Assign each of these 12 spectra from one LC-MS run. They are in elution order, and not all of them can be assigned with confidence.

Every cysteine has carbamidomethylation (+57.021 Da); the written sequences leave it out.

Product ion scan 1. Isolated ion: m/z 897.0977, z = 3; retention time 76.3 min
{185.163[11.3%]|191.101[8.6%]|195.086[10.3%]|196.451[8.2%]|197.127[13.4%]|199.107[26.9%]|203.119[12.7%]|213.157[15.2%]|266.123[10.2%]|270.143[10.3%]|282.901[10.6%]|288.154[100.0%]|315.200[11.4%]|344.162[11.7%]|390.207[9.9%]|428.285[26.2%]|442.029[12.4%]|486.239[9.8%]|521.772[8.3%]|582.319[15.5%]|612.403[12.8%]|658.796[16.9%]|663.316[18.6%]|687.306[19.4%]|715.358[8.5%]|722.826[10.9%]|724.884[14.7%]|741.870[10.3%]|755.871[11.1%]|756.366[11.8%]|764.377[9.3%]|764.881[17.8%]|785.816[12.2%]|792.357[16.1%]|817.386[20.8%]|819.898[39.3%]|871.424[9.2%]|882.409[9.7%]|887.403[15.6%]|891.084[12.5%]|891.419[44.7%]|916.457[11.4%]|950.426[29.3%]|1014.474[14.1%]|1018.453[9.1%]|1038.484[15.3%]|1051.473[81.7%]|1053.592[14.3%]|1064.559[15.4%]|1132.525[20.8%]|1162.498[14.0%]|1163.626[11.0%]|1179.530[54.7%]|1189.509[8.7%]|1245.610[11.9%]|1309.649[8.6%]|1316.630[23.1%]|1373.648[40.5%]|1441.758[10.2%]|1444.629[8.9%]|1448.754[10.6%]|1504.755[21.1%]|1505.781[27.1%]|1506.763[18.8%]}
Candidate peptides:
- NSRQPYAVSELAGHQTSAESWGTGR (0.99)
Fragment assignments:
1051.473  y10
1179.530  y11
891.419  precursor-NH3 3+
819.898  b15 2+
950.426  y9
817.386  b7
1132.525  b10
687.306  y13 2+
663.316  y6
658.796  y12 2+
792.357  y7
887.403  y17 2+
1162.498  y11-NH3
891.084  precursor-H2O 3+
1245.610  b11
756.366  b14 2+ M+1
916.457  b8
755.871  b14 2+
722.826  y14 2+
195.086  int GH
266.123  int HQ
390.207  y4
486.239  b4
1444.629  y14

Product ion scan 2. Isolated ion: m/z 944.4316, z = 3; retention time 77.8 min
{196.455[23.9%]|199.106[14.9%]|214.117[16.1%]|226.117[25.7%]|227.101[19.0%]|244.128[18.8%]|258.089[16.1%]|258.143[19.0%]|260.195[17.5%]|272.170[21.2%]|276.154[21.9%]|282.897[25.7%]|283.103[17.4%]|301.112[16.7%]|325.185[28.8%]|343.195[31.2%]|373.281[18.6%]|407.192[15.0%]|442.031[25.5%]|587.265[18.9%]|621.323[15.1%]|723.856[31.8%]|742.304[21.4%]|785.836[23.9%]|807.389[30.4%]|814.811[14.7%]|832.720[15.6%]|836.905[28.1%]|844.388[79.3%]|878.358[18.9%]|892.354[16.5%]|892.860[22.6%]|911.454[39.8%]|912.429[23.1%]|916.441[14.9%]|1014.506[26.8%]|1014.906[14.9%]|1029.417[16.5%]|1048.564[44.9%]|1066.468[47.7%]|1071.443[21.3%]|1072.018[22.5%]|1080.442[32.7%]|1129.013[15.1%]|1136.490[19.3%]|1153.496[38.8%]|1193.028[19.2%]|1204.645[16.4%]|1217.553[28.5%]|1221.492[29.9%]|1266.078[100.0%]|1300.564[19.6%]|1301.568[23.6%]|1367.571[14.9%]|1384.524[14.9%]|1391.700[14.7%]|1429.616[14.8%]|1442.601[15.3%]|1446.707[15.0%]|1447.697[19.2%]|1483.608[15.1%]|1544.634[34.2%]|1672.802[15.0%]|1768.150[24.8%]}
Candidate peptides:
- DGQPCMDHDRQTGEGVGPQEYTLIK (0.90)
Fragment assignments:
1266.078  y22 2+
844.388  y22 3+
1048.564  y9
1221.492  b22-NH3 2+
1217.553  y21 2+
1014.506  y18 2+
892.860  b16 2+ M+1
1072.018  y19 2+
373.281  y3
260.195  y2
283.103  b3-H2O
301.112  b3
892.354  b16 2+
1204.645  y11
214.117  int GVG

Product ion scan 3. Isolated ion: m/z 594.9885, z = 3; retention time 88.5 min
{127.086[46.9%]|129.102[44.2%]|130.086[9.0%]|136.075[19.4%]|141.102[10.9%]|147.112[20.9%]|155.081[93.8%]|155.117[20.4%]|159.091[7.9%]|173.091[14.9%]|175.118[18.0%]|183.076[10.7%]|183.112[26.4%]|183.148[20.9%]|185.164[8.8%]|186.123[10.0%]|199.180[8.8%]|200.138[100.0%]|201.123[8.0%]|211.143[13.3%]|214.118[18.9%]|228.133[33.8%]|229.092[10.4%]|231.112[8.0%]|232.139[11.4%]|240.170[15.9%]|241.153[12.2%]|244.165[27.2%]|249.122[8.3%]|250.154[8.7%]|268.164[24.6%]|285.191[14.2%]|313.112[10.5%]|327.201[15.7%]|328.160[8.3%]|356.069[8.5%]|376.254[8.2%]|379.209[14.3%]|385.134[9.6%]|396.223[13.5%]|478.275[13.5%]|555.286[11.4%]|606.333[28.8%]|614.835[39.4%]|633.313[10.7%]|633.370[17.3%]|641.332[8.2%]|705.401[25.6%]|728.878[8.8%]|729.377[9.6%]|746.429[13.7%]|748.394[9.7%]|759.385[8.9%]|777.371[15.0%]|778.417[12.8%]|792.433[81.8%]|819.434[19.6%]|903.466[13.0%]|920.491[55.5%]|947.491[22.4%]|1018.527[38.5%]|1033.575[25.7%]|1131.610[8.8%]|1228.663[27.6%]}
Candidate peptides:
- NLVNNPLAQADWATKK (0.99)
Fragment assignments:
200.138  a2
129.102  y1-H2O
614.835  y11 2+
1018.527  y9
228.133  b2
1228.663  y11
947.491  y8
147.112  y1
819.434  y7
633.370  y5
327.201  b3
396.223  int NPLA
778.417  y14 2+
555.286  b5
748.394  y6
729.377  y13 2+ M+1
130.086  y1-NH3
1131.610  y10
728.878  y13 2+
328.160  int VNN
376.254  y3
159.091  W immonium

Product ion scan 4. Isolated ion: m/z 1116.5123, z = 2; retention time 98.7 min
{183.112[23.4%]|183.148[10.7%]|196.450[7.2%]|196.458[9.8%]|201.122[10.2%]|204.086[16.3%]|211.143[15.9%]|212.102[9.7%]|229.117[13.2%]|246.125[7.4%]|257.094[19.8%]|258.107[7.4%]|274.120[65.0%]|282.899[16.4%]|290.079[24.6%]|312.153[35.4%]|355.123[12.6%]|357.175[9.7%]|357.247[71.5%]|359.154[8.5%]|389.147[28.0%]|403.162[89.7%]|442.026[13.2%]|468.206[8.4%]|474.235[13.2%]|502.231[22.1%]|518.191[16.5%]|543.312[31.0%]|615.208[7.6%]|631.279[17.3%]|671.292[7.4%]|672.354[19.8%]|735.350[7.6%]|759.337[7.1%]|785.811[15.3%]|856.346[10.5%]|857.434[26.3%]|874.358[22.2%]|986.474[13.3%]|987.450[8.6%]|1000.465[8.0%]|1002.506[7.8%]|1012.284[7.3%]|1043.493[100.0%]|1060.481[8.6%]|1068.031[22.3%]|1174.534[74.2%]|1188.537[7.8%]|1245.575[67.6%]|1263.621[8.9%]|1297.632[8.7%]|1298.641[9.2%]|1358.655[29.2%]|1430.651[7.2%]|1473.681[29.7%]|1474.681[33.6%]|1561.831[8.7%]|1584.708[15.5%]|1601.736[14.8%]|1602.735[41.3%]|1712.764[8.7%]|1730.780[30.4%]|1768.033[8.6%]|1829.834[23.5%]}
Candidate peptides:
- LCEVEQDLAMGENAEGEPLK (0.99)
Fragment assignments:
1043.493  y10
403.162  b3
1174.534  y11
357.247  y3
1245.575  y12
274.120  b2
1474.681  y14 M+1
543.312  y5
1730.780  y16
1473.681  y14
1358.655  y13
389.147  int CEV
857.434  y8
290.079  int CE
1829.834  y17
874.358  b7
502.231  b4
672.354  y6
631.279  b5
518.191  int CEVE
211.143  int PL
1584.708  y15-NH3
1601.736  y15
986.474  y9
474.235  a4
229.117  int EV
183.148  int PL-CO
856.346  b7-H2O
201.122  int EV-CO
357.175  int VEQ
1712.764  y16-H2O
987.450  b8
258.107  int EQ
246.125  a2
759.337  b6

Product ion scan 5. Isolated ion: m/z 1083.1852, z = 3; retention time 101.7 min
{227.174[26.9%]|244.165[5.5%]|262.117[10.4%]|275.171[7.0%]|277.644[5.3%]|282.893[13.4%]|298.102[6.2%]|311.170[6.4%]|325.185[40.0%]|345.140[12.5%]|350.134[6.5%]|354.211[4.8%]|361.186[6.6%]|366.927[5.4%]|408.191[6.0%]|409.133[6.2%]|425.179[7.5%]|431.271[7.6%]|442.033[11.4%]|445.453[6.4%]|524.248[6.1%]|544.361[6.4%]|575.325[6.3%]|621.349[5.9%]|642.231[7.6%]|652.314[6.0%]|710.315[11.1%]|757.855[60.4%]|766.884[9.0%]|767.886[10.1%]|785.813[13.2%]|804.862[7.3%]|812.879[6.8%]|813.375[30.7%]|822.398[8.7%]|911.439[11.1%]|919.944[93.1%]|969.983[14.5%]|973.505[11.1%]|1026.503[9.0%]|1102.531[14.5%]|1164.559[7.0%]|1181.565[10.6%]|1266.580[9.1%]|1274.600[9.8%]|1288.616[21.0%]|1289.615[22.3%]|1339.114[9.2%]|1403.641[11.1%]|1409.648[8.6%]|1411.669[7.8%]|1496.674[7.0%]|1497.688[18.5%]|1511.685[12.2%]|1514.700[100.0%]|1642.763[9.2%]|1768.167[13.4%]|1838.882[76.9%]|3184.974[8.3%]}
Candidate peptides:
- LLSQEEGEYFNVPVQPEGEEGNEELRQK (0.99)
Fragment assignments:
1514.700  y13
919.944  y16 2+
1838.882  y16
757.855  y13 2+
325.185  int PVQ
813.375  y14-NH3 2+
227.174  b2
1289.615  y11 M+1
1288.616  y11
1497.688  y13-NH3
345.140  int SQE
973.505  y8
1403.641  y24 2+
911.439  y16-NH3 2+
1181.565  y20 2+
262.117  int FN
1274.600  y22 2+
1642.763  y14
1339.114  y23 2+
1026.503  y18 2+
1409.648  b12
431.271  y3
425.179  int YFN
275.171  y2
812.879  y14-H2O 2+
361.186  int FNV
350.134  int GEY
311.170  int NVP
544.361  y4
524.248  int YFNV

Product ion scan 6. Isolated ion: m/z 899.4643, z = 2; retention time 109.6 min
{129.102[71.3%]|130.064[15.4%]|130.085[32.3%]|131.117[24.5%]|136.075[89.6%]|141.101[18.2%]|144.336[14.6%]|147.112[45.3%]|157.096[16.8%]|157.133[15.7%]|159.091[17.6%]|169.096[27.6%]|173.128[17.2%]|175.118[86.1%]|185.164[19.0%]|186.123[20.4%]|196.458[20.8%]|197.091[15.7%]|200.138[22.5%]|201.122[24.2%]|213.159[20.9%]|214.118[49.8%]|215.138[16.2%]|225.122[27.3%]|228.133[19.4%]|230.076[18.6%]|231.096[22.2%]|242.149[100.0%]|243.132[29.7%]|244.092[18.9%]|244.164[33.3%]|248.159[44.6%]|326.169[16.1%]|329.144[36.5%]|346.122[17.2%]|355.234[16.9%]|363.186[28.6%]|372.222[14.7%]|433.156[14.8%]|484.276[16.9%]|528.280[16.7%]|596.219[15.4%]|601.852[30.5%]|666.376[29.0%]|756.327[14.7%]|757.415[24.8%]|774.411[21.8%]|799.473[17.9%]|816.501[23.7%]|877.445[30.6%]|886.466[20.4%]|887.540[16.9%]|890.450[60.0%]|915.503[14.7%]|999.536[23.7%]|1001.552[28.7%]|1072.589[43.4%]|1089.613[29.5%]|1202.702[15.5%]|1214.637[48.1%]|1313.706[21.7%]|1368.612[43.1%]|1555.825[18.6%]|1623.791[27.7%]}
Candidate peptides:
- YSSEEIAMATVTALRR (0.90)
Fragment assignments:
136.075  Y immonium
175.118  y1
890.450  precursor-H2O 2+
1072.589  y10-NH3
601.852  y11 2+
1089.613  y10
666.376  y12 2+
1001.552  y9-NH3
1623.791  b15
816.501  y7
774.411  y14 2+
799.473  y7-NH3
346.122  int SEE
887.540  y8
1202.702  y11
596.219  b5
433.156  int SSEE

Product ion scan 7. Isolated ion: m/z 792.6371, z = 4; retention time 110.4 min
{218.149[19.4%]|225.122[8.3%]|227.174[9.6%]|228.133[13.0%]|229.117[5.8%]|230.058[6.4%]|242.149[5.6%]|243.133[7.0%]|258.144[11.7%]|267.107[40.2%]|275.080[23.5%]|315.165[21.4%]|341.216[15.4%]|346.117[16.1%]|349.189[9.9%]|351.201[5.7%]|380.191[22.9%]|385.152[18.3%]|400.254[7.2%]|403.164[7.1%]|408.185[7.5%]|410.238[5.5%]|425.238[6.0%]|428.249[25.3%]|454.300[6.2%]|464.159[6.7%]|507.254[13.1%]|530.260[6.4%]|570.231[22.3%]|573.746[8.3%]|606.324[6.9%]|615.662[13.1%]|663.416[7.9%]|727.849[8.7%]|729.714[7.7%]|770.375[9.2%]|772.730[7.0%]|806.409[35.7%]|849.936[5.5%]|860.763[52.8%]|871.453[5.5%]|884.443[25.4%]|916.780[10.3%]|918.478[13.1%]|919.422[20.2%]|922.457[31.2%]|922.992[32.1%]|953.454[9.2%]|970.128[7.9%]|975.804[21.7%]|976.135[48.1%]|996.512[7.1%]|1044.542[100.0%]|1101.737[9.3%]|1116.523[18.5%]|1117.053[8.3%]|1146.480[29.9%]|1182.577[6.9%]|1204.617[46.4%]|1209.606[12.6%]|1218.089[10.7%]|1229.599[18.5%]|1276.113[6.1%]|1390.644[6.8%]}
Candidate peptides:
- EICNAYTELNDPIRQRELFEQQAMAK (0.90)
Fragment assignments:
860.763  y21 3+
976.135  y24 3+ M+1
806.409  y20 3+
922.992  y15 2+
922.457  y23 3+
884.443  y22 3+
570.231  b5-H2O
975.804  y24 3+
218.149  y2
385.152  b3-H2O
346.117  int CNA
615.662  y15 3+
349.189  y3
225.122  b2-H2O
729.714  y18 3+
403.164  b3
243.133  b2
772.730  y19 3+

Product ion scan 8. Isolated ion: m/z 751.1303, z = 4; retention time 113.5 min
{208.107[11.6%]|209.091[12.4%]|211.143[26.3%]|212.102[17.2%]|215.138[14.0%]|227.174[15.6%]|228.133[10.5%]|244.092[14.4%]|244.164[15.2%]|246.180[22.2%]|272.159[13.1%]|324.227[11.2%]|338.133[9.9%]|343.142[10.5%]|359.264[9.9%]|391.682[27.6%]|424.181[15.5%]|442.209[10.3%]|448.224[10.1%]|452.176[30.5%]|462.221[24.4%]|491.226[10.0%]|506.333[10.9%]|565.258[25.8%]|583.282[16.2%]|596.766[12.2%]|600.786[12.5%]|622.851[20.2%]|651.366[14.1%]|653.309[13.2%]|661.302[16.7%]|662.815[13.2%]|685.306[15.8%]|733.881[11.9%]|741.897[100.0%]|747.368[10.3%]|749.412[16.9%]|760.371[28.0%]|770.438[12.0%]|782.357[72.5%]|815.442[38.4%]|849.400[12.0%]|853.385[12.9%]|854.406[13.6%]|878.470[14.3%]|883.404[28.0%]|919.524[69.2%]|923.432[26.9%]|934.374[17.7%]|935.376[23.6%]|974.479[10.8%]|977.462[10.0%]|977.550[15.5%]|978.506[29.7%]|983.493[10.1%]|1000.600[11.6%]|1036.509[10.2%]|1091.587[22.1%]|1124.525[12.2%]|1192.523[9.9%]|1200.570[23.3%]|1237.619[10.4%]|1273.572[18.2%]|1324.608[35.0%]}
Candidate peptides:
- ALSDHHVYLEGTLLKPNMVTPGHSCPK (0.90)
Fragment assignments:
782.357  y7
1324.608  y12
883.404  y8
760.371  b7
391.682  y7 2+
923.432  b8
462.221  b8 2+
661.302  b6
583.282  b10 2+
685.306  y6
244.164  y2
653.309  b12-H2O 2+
272.159  b3
974.479  y18-H2O 2+
343.142  int PNM
442.209  y8 2+
1036.509  b9
983.493  y18 2+
491.226  y4

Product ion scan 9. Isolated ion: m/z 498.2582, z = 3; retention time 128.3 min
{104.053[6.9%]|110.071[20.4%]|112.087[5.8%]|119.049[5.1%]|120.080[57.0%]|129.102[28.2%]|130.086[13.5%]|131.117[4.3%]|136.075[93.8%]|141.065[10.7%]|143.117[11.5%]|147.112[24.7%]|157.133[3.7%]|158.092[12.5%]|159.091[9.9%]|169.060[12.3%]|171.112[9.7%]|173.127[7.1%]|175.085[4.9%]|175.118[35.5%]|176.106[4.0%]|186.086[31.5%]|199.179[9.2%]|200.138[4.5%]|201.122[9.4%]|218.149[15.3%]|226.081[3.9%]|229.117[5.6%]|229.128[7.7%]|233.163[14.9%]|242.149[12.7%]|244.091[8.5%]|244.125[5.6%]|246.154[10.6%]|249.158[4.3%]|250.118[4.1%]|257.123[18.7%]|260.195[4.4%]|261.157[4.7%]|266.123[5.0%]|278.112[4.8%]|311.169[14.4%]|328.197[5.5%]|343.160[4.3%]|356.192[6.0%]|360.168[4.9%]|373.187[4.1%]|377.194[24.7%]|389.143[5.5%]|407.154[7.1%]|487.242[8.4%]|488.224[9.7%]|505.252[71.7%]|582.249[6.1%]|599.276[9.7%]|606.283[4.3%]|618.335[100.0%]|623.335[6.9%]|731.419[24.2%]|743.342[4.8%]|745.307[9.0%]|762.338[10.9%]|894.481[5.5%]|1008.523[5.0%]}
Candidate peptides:
- ANAVENYLIQMAR (0.99)
Fragment assignments:
618.335  y5
136.075  Y immonium
505.252  y4
175.118  y1
186.086  b2
377.194  y3
731.419  y6
257.123  b3
242.149  int IQ
158.092  a2
169.060  b2-NH3
143.117  int AV-CO
762.338  b7
246.154  y2
171.112  int AV
599.276  b6
488.224  y4-NH3
201.122  int VE-CO
745.307  b7-NH3
244.091  int EN
487.242  y4-H2O
229.128  a3
407.154  int ENY
104.053  M immonium
582.249  b6-NH3
356.192  b4
112.087  R-NH3 immonium
229.117  int VE
328.197  a4
389.143  int ENY-H2O
894.481  y7
1008.523  y8
360.168  y3-NH3
278.112  int NY
343.160  int VEN
373.187  int IQM
250.118  int NY-CO
226.081  int EN-H2O

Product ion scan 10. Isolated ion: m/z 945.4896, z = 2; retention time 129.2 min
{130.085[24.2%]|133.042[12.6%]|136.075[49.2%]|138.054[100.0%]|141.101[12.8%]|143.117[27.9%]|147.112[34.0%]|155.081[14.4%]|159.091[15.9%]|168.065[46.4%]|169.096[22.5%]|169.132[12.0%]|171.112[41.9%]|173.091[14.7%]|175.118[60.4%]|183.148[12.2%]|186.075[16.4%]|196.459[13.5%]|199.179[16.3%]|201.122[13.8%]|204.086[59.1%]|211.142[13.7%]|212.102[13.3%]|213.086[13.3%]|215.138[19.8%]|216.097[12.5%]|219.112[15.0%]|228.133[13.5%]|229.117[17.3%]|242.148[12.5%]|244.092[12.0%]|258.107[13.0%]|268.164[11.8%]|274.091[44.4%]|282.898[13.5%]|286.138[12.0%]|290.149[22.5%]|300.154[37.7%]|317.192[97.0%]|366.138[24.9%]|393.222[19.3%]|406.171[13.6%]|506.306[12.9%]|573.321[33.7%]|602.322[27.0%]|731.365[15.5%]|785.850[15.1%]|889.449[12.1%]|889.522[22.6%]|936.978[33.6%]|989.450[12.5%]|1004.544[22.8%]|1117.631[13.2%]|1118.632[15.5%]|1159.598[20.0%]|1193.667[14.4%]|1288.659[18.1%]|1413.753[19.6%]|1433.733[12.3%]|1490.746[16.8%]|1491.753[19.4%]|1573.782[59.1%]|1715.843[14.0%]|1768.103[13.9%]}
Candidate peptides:
- YNQILRIEEELGDAAR (0.90)
Fragment assignments:
317.192  y3
175.118  y1
1573.782  b13
136.075  Y immonium
300.154  int ELG
936.978  precursor-NH3 2+
602.322  y6
1159.598  b9
1288.659  b10
731.365  y7
1715.843  b15
406.171  b3
258.107  int DAA
989.450  y9
244.092  int GDA
286.138  int LGD

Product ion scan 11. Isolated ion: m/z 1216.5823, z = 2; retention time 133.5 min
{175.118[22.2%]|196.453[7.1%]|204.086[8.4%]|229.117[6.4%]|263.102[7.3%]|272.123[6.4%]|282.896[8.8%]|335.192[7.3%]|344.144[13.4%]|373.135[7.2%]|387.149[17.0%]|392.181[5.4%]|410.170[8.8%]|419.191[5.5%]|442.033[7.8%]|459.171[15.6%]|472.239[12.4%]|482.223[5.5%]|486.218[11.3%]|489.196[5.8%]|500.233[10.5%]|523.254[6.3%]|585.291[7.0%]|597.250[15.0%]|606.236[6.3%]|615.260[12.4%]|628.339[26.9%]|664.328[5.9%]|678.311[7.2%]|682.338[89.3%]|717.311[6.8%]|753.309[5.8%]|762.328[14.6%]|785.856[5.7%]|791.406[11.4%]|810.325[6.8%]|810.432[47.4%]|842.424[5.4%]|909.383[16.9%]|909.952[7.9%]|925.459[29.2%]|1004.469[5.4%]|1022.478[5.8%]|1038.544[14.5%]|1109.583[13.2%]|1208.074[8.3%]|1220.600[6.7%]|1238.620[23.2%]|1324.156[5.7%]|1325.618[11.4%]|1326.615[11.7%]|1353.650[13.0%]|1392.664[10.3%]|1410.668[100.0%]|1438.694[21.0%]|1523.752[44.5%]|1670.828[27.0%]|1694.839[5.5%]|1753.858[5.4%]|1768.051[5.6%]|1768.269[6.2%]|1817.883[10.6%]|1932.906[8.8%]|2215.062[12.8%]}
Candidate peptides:
- GVDDLDFFIGDEAIDKPSYSTK (0.99)
Fragment assignments:
1410.668  y13
682.338  y6
810.432  y7
1523.752  y14
925.459  y8
1670.828  y15
1238.620  y11
387.149  b4
459.171  int DDLD
597.250  b6-H2O
762.328  b7
1038.544  y9
344.144  int DDL
1109.583  y10
1353.650  y12
615.260  b6
472.239  a5
1817.883  y16
500.233  b5
1392.664  y13-H2O
1932.906  y17
410.170  int DFF
335.192  y3
263.102  int DF
373.135  int GDEA
585.291  y5
1220.600  y11-H2O
229.117  int DL
272.123  b3
523.254  int LDFF
664.328  y6-H2O
1022.478  b9
482.223  b5-H2O
1004.469  b9-H2O

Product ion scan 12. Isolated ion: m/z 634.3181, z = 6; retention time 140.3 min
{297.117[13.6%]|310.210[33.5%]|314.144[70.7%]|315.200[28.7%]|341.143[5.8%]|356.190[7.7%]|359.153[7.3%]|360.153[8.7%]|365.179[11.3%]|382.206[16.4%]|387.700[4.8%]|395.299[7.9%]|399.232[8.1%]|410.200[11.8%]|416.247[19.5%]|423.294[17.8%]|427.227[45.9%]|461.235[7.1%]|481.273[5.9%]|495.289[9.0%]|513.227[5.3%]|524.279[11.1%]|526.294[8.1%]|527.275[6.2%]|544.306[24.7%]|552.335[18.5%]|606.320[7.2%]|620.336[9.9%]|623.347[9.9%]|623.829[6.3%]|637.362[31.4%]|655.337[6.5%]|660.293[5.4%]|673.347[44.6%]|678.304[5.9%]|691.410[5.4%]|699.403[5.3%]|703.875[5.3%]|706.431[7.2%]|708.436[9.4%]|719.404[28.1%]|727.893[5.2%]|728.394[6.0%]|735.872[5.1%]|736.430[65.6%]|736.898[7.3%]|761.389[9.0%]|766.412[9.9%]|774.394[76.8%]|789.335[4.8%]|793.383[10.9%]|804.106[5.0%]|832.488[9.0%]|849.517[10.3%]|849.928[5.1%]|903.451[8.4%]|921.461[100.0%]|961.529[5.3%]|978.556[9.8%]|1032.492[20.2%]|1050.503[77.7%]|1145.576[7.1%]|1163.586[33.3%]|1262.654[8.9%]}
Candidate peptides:
- LADDVDLEQVANETHGHVGADLAALCSEAALQAIRK (0.60)
Fragment assignments:
623.829  y11 2+
Probably co-isolated: ANQLPLVIEFTEQTAPK, charge 3, m/z 633.68; its peaks: b3 314.144, y3 315.200, y4 416.247, b4 427.227, b5 524.279, y5 544.306, b6 637.362, y6 673.347, b7 736.430, y7 774.394, b8 849.517, b9 978.556, y10 1163.586

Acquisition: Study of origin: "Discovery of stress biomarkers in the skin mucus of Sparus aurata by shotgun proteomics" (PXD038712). The sample comes from Sparus aurata. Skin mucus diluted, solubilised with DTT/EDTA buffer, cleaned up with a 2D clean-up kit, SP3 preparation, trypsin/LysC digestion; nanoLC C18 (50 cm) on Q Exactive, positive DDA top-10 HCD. Conditions of this sample: material: skin mucus; treatment: hypoxia. Protein cleavage by trypsin. Which instrument? Q Exactive.